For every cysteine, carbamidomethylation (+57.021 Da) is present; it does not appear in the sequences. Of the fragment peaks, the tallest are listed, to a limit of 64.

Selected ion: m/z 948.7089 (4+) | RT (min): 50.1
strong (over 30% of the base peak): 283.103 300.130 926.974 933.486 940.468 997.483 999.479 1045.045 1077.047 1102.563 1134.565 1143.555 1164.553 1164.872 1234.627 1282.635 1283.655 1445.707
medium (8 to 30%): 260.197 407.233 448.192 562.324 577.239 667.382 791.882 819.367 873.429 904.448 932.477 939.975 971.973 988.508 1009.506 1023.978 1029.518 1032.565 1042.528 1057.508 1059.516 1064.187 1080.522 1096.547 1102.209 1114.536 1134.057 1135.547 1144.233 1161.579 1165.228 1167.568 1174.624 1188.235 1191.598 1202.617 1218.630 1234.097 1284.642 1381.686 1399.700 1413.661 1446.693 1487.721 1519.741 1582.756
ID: NNASTDYDLSDKSINPLGGFVHYGEVTNDFIM(+15.99)LK isolated at M+1, 0.70 / NNASTDYDLSDKSIN(+0.98)PLGGFVHYGEVTNDFIM(+15.99)LK, 0.20
A deamidated peptide is hard to tell from a heavier isotope of the unmodified one.
Peaks accounted for under the best match:
ion	m/z
y2	260.20
b3-NH3	283.10
b3	300.13
y3	407.23
y5	667.38
y13++	791.88
y17-CH4SO++	939.98
y17++	971.97
y9-CH4SO	1032.57
y19-CH4SO++	1045.05
y19++	1077.05
y20++	1134.06
y20++ iso1	1134.57
y30+++	1135.55
y31+++	1164.55
y32+++	1188.24
y11-CH4SO	1218.63
y11	1282.64
y12	1445.71
y13	1582.76

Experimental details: The material is from Mus musculus. Anti-Gpr54 co-IP from RAW264.7 whole-cell lysates; on-bead urea/DTT/iodoacetamide, trypsin digestion; nanoLC C18 (15 cm MagicC18) 100 min acetonitrile gradient; Q Exactive data-dependent top-10 MS/MS; Proteome Discoverer label-free search. The sample: strain: RAW264.7; material: macrophage cell line whole-cell lysate; time: 20 minutes; extract: anti-Gpr54 immunoprecipitation, on-bead tryptic digest. The protein sample was treated with trypsin for digestion. Instrument used: Q Exactive. Fragmentation used: HCD.